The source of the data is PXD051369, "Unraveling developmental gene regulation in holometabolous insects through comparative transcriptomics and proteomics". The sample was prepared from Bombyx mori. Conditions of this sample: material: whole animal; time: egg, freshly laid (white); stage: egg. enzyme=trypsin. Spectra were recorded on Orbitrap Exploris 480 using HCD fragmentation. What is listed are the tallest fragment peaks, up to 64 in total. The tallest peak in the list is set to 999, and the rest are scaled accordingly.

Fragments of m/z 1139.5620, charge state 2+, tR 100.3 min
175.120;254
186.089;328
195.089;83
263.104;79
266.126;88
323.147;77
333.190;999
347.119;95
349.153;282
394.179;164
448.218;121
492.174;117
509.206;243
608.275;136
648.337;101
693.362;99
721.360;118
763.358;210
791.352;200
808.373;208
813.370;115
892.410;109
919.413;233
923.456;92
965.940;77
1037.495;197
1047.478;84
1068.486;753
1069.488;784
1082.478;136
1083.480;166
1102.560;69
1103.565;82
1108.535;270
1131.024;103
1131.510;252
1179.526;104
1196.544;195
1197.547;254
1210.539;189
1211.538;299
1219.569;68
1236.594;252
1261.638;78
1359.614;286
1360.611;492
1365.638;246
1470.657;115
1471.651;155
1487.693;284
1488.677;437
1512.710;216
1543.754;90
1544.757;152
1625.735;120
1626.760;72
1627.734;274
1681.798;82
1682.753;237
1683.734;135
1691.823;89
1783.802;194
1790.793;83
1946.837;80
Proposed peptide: KIWC(cam)FGPEGTGPNILVDC(cam)SK
How sure: 0.90
Competing matches: none close
Calculated monoisotopic mass: 2277.0922 Da
Mass error: +7.6 ppm
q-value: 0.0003
Peak assignments: y3 394.179; y4-17 492.174; y4 509.206; y5 608.275; y6 721.360; y10 1102.560; y10+i 1103.565; y15 1543.754; y15+i 1544.757